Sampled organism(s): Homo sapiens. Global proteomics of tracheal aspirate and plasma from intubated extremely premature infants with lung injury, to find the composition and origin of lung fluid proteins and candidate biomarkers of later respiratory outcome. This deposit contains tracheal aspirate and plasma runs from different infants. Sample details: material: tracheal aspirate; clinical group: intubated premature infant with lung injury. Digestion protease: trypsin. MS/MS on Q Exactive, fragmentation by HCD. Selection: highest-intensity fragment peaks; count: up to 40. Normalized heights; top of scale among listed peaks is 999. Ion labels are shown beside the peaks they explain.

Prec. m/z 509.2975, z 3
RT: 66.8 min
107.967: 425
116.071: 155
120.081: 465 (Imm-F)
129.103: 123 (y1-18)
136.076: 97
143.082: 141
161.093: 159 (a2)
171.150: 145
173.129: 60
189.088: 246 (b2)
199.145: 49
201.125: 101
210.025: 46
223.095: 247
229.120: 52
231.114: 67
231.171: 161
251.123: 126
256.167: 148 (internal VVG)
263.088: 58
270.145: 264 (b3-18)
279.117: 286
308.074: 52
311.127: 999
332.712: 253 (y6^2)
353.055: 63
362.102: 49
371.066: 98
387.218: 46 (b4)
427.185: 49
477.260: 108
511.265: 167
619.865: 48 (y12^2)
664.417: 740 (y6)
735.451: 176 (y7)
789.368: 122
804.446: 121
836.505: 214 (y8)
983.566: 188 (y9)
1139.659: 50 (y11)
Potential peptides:
* STVVGVFTAPGLHLK [near certain]
Modified residues: none; Monoisotopic mass: 1524.8664 Da; Precursor mass error: +2.8 ppm; Share of listed intensity explained: 44%; Source protein: Angiotensinogen (AGT, P01019); Position in protein: 197-211; Organism: Homo sapiens; Observed mass: 1524.871 Da